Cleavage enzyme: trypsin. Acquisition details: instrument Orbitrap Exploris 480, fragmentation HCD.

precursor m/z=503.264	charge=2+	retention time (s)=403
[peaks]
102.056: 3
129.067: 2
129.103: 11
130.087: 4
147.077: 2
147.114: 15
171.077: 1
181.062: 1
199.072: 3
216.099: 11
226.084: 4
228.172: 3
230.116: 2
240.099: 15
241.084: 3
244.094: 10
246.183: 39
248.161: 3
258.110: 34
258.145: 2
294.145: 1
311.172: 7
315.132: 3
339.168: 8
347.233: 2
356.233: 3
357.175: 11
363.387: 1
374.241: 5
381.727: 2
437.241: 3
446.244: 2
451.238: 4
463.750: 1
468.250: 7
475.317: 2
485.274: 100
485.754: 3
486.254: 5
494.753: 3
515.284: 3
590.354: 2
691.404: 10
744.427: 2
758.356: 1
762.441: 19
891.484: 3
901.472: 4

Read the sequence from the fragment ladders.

With m/z 503.264 and charge 2+, the precursor has a neutral mass of 1004.513 Da.

Beginning at water plus a proton (19.018), read the y ions from the C-terminus:
y1 147.114: +128.096 = K
y2 248.161: +101.047 = T
y3 347.233: +99.072 = V
y5 590.354: +243.121 = maybe D + K, or R + S; order not shown
y6 691.404: +101.050 = T
y7 762.441: +71.037 = A
y8 891.484: +129.043 = E
Going from the last y ion to the whole peptide (MH+): 114.04 = N

From a start of one proton (1.007), the b ions read from the N-terminal end:
b2 244.094: +243.087 = maybe D + Q, or E + N, or G + W; order not shown
b3 315.132: +71.038 = A

Partial sequence: NEAT[gap 243.121]VTK.

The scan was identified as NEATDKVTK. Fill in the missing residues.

243.121 = DK (calculated 243.122)
Whole peptide: calculated 1004.514 Da, measured 1004.513.

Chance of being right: 0.90
Ions assigned: 762.441 y7, 147.114 y1, 129.103 y1-H2O, 216.099 a2, 691.404 y6, 244.094 b2, 130.087 y1-NH3, 226.084 b2-H2O, 494.753 precursor-NH3 2+, 102.056 imm E, 437.241 y8-H2O 2+, 315.132 b3, 891.484 y8, 248.161 y2, 590.354 y5, 446.244 y8 2+, 744.427 y7-H2O, 381.727 y7 2+, 347.233 y3